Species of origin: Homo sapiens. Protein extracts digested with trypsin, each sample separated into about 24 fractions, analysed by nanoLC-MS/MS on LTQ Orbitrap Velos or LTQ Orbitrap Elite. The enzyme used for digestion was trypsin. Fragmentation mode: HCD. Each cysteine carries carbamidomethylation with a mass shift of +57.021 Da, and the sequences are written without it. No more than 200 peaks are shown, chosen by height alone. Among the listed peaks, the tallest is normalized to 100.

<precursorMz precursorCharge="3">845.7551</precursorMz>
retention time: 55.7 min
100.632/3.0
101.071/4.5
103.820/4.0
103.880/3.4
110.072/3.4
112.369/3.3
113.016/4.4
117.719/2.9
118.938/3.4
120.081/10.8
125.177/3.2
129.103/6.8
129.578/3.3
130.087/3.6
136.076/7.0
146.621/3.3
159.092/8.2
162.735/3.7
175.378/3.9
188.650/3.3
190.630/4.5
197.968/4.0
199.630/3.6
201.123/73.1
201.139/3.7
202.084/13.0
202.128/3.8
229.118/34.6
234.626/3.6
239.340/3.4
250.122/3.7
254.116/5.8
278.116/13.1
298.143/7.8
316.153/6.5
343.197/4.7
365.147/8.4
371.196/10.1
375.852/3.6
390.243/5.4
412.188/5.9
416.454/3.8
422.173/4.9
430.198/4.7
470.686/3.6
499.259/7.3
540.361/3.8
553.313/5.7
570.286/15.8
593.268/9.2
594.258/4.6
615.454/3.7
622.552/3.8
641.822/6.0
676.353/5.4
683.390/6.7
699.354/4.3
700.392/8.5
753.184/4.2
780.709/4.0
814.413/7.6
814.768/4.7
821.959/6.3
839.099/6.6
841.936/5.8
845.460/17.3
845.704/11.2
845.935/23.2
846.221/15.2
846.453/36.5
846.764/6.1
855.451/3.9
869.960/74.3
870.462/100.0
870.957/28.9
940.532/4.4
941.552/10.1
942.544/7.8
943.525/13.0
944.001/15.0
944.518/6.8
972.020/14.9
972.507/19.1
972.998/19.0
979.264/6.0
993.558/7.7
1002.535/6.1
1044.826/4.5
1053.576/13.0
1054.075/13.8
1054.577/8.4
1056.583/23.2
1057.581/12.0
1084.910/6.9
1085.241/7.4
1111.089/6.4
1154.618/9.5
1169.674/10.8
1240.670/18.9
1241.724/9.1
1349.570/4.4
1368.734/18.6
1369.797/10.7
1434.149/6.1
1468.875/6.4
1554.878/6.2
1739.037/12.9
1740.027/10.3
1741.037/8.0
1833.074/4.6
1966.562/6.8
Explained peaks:
- 390.243: y3 +RSK
- 553.313: y4 +Y
- 700.392: y5 +F
- 1240.670: y11
- 1368.734: y12 +Q
- 869.960: y16++
- 972.020: y18++ +GF
- 229.118: b2 +DI
- 316.153: b3 +S
- 430.198: b4 +N
- 593.268: b5 +Y
- 129.103: y1-H2O
- 130.087: y1-NH3
- 676.353: y12-NH3++
- 298.143: b3-H2O
- 412.188: b4-H2O
- 201.123: a2
- 365.147: int SNY
- 371.196: int PSSV
- 422.173: int SNYG
- 101.071: imm(Q)
- 120.081: imm(F)
- 136.076: imm(Y)
- 202.128: a2 isotope
- 870.462: y16++ isotope
- 870.957: y16++ 2nd isotope
Top candidate: DISNYGFPSSVQAIDAAVFYRSK (confidence 0.90)
Mods: none
Elemental formula: C115H171N29O36
Mass error: -0.3 ppm
Explained intensity: 42%
Bonds covered: 10 of 22
Order taken from the database: D1-I2, G6-F7, P8-V11, A13-V18, R21-K23